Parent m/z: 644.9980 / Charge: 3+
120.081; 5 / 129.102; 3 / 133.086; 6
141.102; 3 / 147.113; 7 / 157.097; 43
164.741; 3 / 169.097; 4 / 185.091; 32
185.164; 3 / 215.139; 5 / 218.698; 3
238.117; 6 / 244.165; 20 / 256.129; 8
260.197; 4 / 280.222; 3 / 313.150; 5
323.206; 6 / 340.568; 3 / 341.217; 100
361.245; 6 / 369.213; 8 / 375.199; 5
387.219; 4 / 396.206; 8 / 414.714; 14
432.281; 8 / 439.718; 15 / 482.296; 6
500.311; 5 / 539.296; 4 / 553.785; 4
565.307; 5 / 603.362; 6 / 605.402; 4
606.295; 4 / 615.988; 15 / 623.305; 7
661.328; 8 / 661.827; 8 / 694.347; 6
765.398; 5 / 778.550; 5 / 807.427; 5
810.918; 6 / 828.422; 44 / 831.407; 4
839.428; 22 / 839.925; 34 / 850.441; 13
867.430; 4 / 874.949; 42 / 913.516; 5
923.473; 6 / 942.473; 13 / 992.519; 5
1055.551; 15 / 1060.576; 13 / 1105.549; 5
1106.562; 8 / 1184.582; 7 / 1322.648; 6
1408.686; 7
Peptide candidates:
1. SPAGSIVHELNPN[Deamidated]FQPPK, probability 55%
2. SPAGSIVHELNPNFQ[Deamidated]PPK, probability 40%
The fragments leave the site open.
Protein match: Asparagine--tRNA ligase, cytoplasmic (NARS1, O43776) | Position in protein: 368-385 | Protein's organism: Homo sapiens | Observed mass: 1931.972 Da
Annotated peaks for the first candidate: {"y1": 147.113, "y2": 244.165, "y3": 341.217, "y7": 828.422, "y7++": 414.714, "y8": 942.473, "y9": 1055.551, "y10": 1184.582, "y11++": 661.328, "y14++": 810.918, "y15++": 839.428, "y16++": 874.949, "y17++": 923.473, "y17+++": 615.988, "b2": 185.091, "b3": 256.129, "b4": 313.150, "b8++": 375.199, "b9++": 439.718, "b11": 1105.549, "y1-H2O": 129.102, "y3-H2O": 323.206, "b3-H2O": 238.117, "a2": 157.097, "internal PA-CO": 141.102, "internal PA": 169.097, "imm. F": 120.081, "y11++ M+1": 661.827, "y15++ M+1": 839.925}

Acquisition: The analysed material came from Homo sapiens. Experimental condition: run type: fraction series; strain: HEK293; material: cells; fraction: 19. Digestion of the proteins employed trypsin. Acquired with HCD fragmentation.